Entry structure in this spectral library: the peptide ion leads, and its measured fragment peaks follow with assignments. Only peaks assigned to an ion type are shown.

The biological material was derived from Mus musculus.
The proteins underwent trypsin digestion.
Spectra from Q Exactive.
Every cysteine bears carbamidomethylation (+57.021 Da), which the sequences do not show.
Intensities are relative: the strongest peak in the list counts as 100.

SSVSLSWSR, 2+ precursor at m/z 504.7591
147.08 Th, 7 = a2
157.06 Th, 3 = b2-H2O
158.09 Th, 2 = y1-NH3
159.09 Th, 6 = W immonium
159.11 Th, 6 = SV-CO internal
173.13 Th, 4 = SL-CO internal
175.07 Th, 8 = b2
175.12 Th, 9 = y1
187.11 Th, 7 = SV internal
201.12 Th, 3 = SL internal
245.12 Th, 6 = y2-NH3
246.12 Th, 3 = SW-CO internal
256.13 Th, 15 = b3-H2O
262.15 Th, 4 = y2
274.12 Th, 4 = SW internal
274.14 Th, 3 = b3
343.16 Th, 5 = b4-H2O
361.17 Th, 2 = b4
431.20 Th, 4 = y3-NH3
448.23 Th, 8 = y3
517.25 Th, 2 = y4-H2O
518.24 Th, 2 = y4-NH3
535.26 Th, 40 = y4
630.34 Th, 2 = y5-H2O
648.35 Th, 27 = y5
717.37 Th, 7 = y6-H2O
718.36 Th, 4 = y6-NH3
735.38 Th, 100 = y6
816.44 Th, 3 = y7-H2O
834.45 Th, 25 = y7
921.48 Th, 4 = y8
How sure: 99%